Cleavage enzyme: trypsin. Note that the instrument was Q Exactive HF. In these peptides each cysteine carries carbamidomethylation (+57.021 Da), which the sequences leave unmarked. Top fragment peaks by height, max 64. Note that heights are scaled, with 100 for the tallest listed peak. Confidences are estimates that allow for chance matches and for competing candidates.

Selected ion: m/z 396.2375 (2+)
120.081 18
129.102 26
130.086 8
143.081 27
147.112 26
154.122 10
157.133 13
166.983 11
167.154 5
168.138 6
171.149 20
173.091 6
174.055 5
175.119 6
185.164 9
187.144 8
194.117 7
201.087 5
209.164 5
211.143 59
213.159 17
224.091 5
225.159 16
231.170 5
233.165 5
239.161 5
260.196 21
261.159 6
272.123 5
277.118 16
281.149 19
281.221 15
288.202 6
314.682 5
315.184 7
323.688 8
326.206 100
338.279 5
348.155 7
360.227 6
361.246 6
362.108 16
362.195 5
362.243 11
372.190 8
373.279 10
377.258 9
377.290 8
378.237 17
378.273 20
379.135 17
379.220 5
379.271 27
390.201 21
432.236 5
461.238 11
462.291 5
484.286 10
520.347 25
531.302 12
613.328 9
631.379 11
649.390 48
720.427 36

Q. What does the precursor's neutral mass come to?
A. Evaluating 2 × (m/z − 1.00728) gives 790.460 Da.

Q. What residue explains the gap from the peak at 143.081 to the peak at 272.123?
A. That is a gap of 129.042, so it matches glutamate (E) (residue mass 129.043).

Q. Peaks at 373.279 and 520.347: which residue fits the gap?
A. Here the gap is 147.068, a match for phenylalanine (F) with its residue mass of 147.068.

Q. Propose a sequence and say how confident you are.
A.
1. AAEFLIK [99%]

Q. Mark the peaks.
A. 120.081 Imm-F, 129.102 y1-H2O, 130.086 y1-NH3, 143.081 b2, 147.112 y1, 260.196 y2, 272.123 b3, 348.155 internal-AEF, 372.190 internal-EFL-H2O, 373.279 y3, 390.201 internal-EFL, 461.238 internal-AEFL, 520.347 y4, 631.379 y5-H2O, 649.390 y5, 720.427 y6

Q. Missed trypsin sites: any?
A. Zero.

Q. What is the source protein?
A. Hsp90 co-chaperone Cdc37 (CDC37, Q8X1E6), residues 272 to 278.

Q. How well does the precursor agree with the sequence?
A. A theoretical m/z of 396.2367 puts the error at +2.0 ppm.